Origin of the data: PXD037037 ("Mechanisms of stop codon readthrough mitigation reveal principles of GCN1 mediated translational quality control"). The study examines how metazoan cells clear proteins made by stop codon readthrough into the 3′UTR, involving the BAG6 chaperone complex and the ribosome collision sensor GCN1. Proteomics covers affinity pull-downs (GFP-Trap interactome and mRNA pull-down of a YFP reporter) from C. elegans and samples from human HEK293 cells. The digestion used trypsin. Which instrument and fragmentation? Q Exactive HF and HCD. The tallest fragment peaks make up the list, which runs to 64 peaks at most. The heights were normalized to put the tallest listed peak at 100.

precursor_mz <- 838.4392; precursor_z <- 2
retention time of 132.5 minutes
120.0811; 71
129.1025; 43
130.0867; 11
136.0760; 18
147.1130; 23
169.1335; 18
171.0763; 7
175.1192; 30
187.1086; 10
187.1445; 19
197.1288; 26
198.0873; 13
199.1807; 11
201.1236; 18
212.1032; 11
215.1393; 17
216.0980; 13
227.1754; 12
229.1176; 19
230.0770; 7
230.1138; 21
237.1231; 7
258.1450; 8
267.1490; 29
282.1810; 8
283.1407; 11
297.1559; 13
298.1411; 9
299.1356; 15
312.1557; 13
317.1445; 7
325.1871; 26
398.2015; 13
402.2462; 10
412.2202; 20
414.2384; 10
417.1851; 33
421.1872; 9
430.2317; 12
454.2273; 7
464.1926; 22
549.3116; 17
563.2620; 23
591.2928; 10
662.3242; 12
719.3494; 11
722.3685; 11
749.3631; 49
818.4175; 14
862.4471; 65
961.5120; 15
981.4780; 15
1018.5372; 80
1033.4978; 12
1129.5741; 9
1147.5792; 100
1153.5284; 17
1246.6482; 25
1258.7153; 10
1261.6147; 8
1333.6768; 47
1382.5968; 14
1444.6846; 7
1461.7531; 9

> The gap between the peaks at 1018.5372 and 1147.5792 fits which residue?
A difference of 129.0420 is observed; it matches glutamate (E), residue mass 129.0426.

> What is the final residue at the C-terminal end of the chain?
Cysteine (C).

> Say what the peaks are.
[(187.1086, "int(SV)"), (187.1445, "a2"), (197.1288, "b2-H2O"), (198.0873, "int(QS-H2O)"), (201.1236, "int(LS)"), (212.1032, "int(TQ-H2O)"), (215.1393, "b2"), (216.0980, "int(QS)"), (229.1176, "int(VE)"), (230.1138, "int(TQ)"), (299.1356, "int(TQS-H2O)"), (317.1445, "int(TQS)"), (325.1871, "b3-H2O"), (412.2202, "b4-H2O"), (430.2317, "b4"), (464.1926, "y3"), (563.2620, "y4"), (662.3242, "y5"), (722.3685, "y13-H2O²⁺"), (749.3631, "y6"), (862.4471, "y7"), (961.5120, "y8"), (1018.5372, "y9"), (1129.5741, "y10-H2O"), (1147.5792, "y10"), (1246.6482, "y11"), (1333.6768, "y12")]

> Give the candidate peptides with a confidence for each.
ITQSVEGVLSVVREC[+57.0215] (prob. 0.99)